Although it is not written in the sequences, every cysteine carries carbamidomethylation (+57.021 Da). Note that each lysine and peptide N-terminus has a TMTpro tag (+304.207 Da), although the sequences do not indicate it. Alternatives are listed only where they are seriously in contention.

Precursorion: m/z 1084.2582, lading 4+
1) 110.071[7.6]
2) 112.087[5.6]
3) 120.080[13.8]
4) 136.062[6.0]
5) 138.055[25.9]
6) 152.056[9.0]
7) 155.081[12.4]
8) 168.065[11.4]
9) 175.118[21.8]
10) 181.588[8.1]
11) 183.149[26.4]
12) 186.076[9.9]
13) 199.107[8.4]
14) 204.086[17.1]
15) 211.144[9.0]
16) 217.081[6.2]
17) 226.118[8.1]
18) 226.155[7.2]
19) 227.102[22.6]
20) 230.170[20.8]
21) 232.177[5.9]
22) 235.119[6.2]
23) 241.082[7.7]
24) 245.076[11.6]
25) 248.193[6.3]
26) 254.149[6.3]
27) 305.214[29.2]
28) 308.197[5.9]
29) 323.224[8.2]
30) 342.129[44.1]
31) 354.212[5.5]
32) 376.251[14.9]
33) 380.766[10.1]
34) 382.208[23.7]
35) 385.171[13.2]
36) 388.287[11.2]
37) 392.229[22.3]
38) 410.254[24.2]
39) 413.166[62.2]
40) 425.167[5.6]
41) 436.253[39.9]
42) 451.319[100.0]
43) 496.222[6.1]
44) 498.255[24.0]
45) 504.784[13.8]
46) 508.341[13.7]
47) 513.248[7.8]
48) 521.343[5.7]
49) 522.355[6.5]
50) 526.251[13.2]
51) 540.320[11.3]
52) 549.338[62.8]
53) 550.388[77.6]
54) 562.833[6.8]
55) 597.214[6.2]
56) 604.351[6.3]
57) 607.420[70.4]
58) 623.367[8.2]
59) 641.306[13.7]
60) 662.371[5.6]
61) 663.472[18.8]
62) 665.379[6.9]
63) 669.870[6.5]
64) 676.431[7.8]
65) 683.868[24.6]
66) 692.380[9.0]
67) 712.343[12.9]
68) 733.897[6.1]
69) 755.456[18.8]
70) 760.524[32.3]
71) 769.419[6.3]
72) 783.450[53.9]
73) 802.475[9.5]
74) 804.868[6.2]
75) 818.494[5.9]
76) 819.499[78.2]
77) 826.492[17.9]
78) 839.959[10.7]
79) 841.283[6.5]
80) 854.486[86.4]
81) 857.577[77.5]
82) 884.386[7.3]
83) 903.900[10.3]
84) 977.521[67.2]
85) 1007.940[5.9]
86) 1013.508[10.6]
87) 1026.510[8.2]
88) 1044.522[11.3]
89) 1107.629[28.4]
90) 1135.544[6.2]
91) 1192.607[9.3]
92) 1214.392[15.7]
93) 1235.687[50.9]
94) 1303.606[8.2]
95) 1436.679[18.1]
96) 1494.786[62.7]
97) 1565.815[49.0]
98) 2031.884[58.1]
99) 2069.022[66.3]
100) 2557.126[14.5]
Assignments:
175.118  y(1) +R
607.420  y(2) +K
819.499  y(4) +PD
410.254  y(4)²⁺
1192.607  y(7) +EED
1436.679  y(9) +ED
804.868  y(11)²⁺ +GD
436.253  b(1) +M
549.338  b(2) +L
783.450  b(4) +PH
392.229  b(4)²⁺
854.486  b(5) +A
504.784  b(7)²⁺ +PG
1107.629  b(8) +V
1235.687  b(9) +Q
683.868  b(10)²⁺ +M
1494.786  b(11) +Q
1565.815  b(12) +A
839.959  b(13)²⁺ +I
802.475  y(4)-NH3
903.900  y(13)-H3PO4²⁺
521.343  a(2)
755.456  a(4)
826.492  a(5)
226.118  int(APG)
254.149  int(PGV)
342.129  int(PED)
382.208  int(PGVQ)
413.166  int(PEDA)
513.248  int(PGVQM)
526.251  int(PEDAI)
641.306  int(PGVQMQ)
110.071  immonium H
112.087  immonium R-NH3
305.214  intact tag
Best match: MLPHAPGVQMQAIPEDAIPEES[Phospho]GDEDEEDPDKR (confident)
PTMs: phosphorylation on S22 | Monoisotopic mass: 4333.0053 Da | Error: -0.4 ppm | Explained intensity: 49% | Bonds covered: 17 of 32 | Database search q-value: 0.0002 | Observed mass: 4333.004 Da | Residues the ladder does not order: P3-H4, P6-G7, P14-S22, G23-D24, E25-D26, E27-D29, P30-D31

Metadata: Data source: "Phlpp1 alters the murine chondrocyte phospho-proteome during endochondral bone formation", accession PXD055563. The sample originates from Mus musculus. Proteins were cut into peptides with trypsin. Acquisition instrument: Orbitrap Fusion Lumos.